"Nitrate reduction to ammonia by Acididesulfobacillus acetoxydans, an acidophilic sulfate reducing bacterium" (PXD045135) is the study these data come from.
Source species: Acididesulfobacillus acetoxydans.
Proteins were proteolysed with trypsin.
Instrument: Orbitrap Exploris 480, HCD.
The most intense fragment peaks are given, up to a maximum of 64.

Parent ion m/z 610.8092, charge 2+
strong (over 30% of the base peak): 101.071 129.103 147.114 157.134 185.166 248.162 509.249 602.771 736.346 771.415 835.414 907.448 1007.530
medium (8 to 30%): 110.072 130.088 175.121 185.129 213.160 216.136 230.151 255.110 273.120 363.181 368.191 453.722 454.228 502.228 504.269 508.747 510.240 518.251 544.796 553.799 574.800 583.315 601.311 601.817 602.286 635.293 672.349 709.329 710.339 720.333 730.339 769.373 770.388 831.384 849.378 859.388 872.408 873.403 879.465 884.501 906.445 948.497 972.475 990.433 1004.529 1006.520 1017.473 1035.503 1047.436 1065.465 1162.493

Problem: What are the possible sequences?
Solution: NGTIVTM[Oxidation]NAQR [99%]

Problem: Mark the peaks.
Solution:
175.121,y1
635.293,y5
736.346,y6
835.414,y7
948.497,y8
273.120,b3
672.349,y6-CH4SO
771.415,y7-CH4SO
884.501,y8-CH4SO
255.110,b3-H2O
368.191,b4-H2O
101.071,imm(Q)
Probably co-isolated: RSEEVEEMGR (2+, m/z 611.28): y3 363.181, b4 502.228, y6 720.333, b6 730.339, y7 849.378, b7 859.388